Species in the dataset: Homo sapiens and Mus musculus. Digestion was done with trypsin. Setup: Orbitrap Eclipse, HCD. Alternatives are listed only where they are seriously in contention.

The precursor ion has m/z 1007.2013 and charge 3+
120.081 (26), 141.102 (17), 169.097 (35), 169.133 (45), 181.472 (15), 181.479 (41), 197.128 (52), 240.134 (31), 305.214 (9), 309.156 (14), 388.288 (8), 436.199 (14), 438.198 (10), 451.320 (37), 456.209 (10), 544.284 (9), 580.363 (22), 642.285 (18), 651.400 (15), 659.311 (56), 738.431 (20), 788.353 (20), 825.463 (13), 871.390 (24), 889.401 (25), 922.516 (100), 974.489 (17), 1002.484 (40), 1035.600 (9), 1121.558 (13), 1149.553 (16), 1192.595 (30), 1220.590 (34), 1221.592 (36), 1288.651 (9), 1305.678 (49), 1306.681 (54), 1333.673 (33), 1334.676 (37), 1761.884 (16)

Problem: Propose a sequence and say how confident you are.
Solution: RGSGSVDETLFALPAASEPVIPSSAEK(tmtpro) (prob. 0.99)

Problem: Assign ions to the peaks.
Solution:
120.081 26 Imm-F
141.102 17 internal-PA-CO
169.097 35 internal-PA
169.133 45 internal-PV-CO
181.472 15 ?
181.479 41 ?
197.128 52 internal-PV
240.134 31 internal-PAA
305.214 9 cleaved tag
309.156 14 ?
388.288 8 ?
436.199 14 b9-H2O++
438.198 10 ?
451.320 37 y1
456.209 10 internal-PAASE
544.284 9 b6
580.363 22 y2
642.285 18 b7-NH3
651.400 15 y3
659.311 56 b7
738.431 20 y4
788.353 20 b8
825.463 13 y5
871.390 24 b9-H2O
889.401 25 b9
922.516 100 y6
974.489 17 a10
1002.484 40 b10
1035.600 9 y7
1121.558 13 a11
1149.553 16 b11
1192.595 30 a12
1220.590 34 b12
1221.592 36 b12 M+1
1288.651 9 ?
1305.678 49 a13
1306.681 54 a13 M+1
1333.673 33 b13
1334.676 37 b13 M+1
1761.884 16 ?

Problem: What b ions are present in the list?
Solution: b6, b7, b8, b9, b10, b11, b12 and b13.